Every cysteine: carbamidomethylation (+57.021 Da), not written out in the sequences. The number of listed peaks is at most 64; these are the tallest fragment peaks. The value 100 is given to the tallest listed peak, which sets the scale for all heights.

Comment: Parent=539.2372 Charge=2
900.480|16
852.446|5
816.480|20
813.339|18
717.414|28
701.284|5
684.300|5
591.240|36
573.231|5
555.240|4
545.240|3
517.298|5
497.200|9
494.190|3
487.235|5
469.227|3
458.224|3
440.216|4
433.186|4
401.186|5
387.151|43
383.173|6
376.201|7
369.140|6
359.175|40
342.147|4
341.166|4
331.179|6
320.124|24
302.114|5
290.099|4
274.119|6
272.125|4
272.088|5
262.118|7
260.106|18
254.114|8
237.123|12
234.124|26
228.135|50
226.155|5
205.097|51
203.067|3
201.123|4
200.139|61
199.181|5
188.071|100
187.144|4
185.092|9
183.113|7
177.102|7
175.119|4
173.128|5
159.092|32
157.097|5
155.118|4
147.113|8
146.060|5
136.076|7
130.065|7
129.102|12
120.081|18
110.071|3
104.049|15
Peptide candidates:
- NLMQPSSDW [0.99]
PTMs: none
Molecular formula: C46H68N12O16S
Calculated monoisotopic mass: 1076.4597 Da
Explained intensity: 47%
Protein: Uncharacterized protein (g.33576, A0A1B6GL70)
Location: 197-205
Neutral mass: 1076.460 Da
Peptide ends: one end was not made by the enzyme
Peak annotations:
| m/z | ion |
|---|---|
| 159.092 | imm(W) |
| 200.139 | a2 |
| 205.097 | y1 |
| 228.135 | b2 |
| 254.114 | int. PSS-H2O |
| 272.088 | int. SSD-H2O |
| 272.125 | int. PSS |
| 290.099 | int. SSD |
| 302.114 | y2-H2O |
| 320.124 | y2 |
| 331.179 | a3 |
| 341.166 | b3-H2O |
| 342.147 | b3-NH3 |
| 359.175 | b3 |
| 387.151 | int. PSSD |
| 469.227 | b4-H2O |
| 487.235 | b4 |
| 494.190 | y4 |
| 573.231 | y5-H2O |
| 591.240 | y5 |
| 701.284 | y6-H2O |

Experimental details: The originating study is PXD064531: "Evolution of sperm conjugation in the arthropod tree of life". The sample: organism: Cuerna striata; material: spermatostyles (pooled from several males); extract: SDS-PAGE gel slice, in-gel tryptic digest; fraction: gel slice 2. The protease here was trypsin. Measured on Orbitrap Fusion Lumos.